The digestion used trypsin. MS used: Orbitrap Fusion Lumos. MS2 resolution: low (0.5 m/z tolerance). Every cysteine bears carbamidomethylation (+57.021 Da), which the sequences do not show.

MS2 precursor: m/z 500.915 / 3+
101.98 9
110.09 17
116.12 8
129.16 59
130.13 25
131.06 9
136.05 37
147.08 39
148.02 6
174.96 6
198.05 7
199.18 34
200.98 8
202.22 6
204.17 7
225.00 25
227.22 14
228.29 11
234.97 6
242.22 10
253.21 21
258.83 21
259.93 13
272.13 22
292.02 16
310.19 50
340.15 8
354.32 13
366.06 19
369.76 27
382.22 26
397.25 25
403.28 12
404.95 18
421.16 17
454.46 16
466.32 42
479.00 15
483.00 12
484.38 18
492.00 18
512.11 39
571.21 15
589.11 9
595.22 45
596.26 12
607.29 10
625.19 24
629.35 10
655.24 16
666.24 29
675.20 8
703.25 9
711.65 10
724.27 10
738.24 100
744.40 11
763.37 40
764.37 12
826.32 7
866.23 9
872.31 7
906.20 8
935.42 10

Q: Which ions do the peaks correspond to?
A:
mz,ion
110.09,imm H
129.16,y1-H2O
136.05,imm Y
147.08,y1
199.18,a2
227.22,b2
310.19,y2
369.76,b7++
382.22,y7++
466.32,y4
512.11,y10++
595.22,y5
666.24,y6
738.24,b7
763.37,y7
764.37,y7 13C
906.20,b9
935.42,y9

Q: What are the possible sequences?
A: IIDHSGDPAEGVYK
Probability correct: 99%

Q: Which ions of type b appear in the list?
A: b2, b7 and b9.

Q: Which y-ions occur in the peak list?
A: y1, y2, y4, y5, y6, y7, y9 and y10.